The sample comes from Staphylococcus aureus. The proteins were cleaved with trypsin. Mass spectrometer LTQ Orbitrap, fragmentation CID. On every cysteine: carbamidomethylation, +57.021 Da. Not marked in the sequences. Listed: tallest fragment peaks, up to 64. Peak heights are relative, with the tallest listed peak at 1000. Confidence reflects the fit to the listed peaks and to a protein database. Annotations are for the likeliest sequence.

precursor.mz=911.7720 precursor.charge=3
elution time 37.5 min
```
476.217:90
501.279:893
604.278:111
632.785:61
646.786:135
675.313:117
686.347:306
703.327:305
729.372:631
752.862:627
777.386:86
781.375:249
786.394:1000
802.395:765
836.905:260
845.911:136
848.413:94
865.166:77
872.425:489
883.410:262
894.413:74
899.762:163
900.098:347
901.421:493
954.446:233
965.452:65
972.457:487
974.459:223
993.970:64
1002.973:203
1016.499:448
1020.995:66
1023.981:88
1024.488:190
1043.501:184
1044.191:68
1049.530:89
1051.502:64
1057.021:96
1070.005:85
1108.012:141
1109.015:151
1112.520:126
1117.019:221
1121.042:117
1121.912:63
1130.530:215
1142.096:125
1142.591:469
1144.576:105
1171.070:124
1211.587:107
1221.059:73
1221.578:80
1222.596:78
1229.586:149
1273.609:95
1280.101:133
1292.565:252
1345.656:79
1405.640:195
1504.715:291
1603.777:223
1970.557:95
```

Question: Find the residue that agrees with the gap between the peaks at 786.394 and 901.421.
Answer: Between the peaks lies a gap of 115.027, matching aspartate (D), for which the residue mass is 115.027.

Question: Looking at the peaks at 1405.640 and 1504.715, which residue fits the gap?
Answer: Peak-to-peak difference 99.075; matches valine (V), residue mass 99.068.

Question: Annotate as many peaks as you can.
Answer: b4 at 476.217 | y4 at 501.279 | b6 at 604.278 | b7 at 675.313 | y6 at 729.372 | y7 at 786.394 | y8-H2O at 883.410 | y8 at 901.421 | y9-H2O at 954.446 | y9 at 972.457 | y20-H2O++ at 1020.995 | y10 at 1043.501 | y11-H2O at 1112.520 | y23-NH3++ at 1121.042 | y11 at 1130.530 | y24-H2O++ at 1171.070 | y12-H2O at 1211.587 | y12 at 1229.586 | b13 at 1292.565 | b14 at 1405.640 | b15 at 1504.715 | b16 at 1603.777

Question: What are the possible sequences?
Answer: NM[+15.9949]ITGAAQM[+15.9949]DGGILVVSAADGPMPQTR [almost certain, 99%]